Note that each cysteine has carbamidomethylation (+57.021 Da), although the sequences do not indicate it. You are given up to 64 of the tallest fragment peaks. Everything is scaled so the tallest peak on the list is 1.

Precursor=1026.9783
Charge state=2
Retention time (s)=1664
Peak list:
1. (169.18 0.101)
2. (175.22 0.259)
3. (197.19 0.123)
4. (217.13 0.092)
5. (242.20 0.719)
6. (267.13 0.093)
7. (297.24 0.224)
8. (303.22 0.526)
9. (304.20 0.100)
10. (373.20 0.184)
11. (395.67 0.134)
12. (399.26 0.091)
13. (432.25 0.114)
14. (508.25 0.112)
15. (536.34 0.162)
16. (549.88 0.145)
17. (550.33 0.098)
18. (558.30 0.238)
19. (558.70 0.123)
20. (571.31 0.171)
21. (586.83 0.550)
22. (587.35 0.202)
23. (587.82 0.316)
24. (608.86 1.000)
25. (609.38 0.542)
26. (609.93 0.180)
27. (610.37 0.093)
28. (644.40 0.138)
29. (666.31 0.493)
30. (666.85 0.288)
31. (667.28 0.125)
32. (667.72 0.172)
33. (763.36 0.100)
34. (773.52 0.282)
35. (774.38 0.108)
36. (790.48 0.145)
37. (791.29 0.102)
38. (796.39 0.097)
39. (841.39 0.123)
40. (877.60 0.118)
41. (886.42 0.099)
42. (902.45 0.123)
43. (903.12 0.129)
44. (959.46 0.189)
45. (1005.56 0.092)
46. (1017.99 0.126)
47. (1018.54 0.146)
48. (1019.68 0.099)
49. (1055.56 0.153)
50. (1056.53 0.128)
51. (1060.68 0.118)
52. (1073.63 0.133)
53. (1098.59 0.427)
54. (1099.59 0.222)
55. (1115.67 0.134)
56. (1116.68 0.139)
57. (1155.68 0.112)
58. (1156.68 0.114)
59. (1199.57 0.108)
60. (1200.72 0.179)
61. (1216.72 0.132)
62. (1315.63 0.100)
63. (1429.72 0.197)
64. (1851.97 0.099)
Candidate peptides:
1. AGLMYADDTPVEAMREQR [0.99]
Calculated monoisotopic mass: 2051.9405 Da; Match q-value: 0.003; From protein: glutamate--tRNA ligase (CHLRE_11g467547v5, A8JF35); Position in protein: 322-339; Observed mass: 2051.942 Da; Order not fixed by the main ion series: A1-L3, A6-D7, V11-E12, A13-R15
Assigned peaks: 608.86 = y10^2; 242.20 = b3; 303.22 = y2; 666.31 = y11^2; 1098.59 = y9-NH3; 175.22 = y1; 558.30 = y9^2; 1099.59 = y9-NH3 isotope; 1429.72 = y12-NH3; 373.20 = b4; 571.31 = y4-NH3; 536.34 = b5; 1018.54 = y8; 790.48 = y6; 1115.67 = y9; 1216.72 = y10; 1017.99 = precursor-H2O^2; 902.45 = y7-NH3; 432.25 = y3; 508.25 = a5; 1019.68 = y8 isotope

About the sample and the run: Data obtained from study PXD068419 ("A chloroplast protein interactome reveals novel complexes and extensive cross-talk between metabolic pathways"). The sample comes from Chlamydomonas reinhardtii. Sample conditions: material: cells; genotype: expressing Venus-3xFLAG-tagged chloroplast protein; treatment: anti-FLAG affinity purification; medium: TP medium, air bubbling, 150 umol photons m-2 s-1 light; extract: FLAG pull-down eluate, in-gel tryptic digest. Proteolysis was carried out with trypsin. The data come from Orbitrap Fusion Lumos. MS2 resolution: low (0.5 m/z tolerance).